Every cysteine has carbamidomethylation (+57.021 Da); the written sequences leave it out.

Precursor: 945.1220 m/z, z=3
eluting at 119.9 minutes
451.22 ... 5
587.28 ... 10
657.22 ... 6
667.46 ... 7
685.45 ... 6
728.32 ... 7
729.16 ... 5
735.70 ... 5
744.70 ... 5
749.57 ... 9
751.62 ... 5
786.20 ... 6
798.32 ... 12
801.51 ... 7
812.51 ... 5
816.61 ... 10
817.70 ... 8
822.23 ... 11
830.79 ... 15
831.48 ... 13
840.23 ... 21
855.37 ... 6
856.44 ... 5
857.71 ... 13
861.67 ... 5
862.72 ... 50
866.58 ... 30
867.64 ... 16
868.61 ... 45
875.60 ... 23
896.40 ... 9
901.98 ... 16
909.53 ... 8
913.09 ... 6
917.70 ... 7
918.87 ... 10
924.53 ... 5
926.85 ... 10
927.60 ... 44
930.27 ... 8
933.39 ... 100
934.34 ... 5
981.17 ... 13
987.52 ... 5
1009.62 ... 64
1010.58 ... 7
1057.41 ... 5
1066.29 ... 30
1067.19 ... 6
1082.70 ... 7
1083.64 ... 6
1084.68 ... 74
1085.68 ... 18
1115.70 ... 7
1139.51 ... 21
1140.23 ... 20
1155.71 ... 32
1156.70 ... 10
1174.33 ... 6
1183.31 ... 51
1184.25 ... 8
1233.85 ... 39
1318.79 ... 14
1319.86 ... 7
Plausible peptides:
  ETHTSFLGAGVYDHYAPSVVDAMISR(+10) (firm)
Chemical formula: C119[13C]6H187N29[15N]4O40S
Monoisotopic mass: 2832.3416 Da
Share of listed intensity explained: 54%
Bond coverage: 14 of 25
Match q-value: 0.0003
From protein: Probable glycine dehydrogenase (decarboxylating) subunit 1 (gcvPA, P64217)
Protein positions: 68-93
Protein's organism: Staphylococcus aureus
Order not shown by the fragments: E1-T2, A9-Y12, D13-H14, S18-V19, V20-D21, A22-R26
Fragment assignments: [(587.28, "y5"), (801.51, "y7"), (987.52, "y9"), (1084.68, "y10"), (1155.71, "y11"), (1318.79, "y12"), (786.20, "y14^2"), (981.17, "y18^2"), (1009.62, "y19^2"), (1066.29, "y20^2"), (1139.51, "y21^2"), (1183.31, "y22^2"), (1233.85, "y23^2"), (868.61, "y24^3"), (816.61, "b7"), (840.23, "b15^2"), (875.60, "b16^2"), (798.32, "b7-18"), (1082.70, "b11-18"), (749.57, "b14-18^2"), (866.58, "b16-18^2"), (1083.64, "b11-18 M+1"), (1085.68, "y10 M+1"), (1156.70, "y11 M+1"), (1319.86, "y12 M+1")]

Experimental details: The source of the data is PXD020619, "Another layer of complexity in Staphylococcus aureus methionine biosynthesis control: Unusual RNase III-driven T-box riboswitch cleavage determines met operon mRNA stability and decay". Sample organism: Staphylococcus aureus subsp. aureus str. Newman. The enzyme used for digestion was trypsin. Fragmented by CID. Fragment m/z values are accurate only to about 0.5.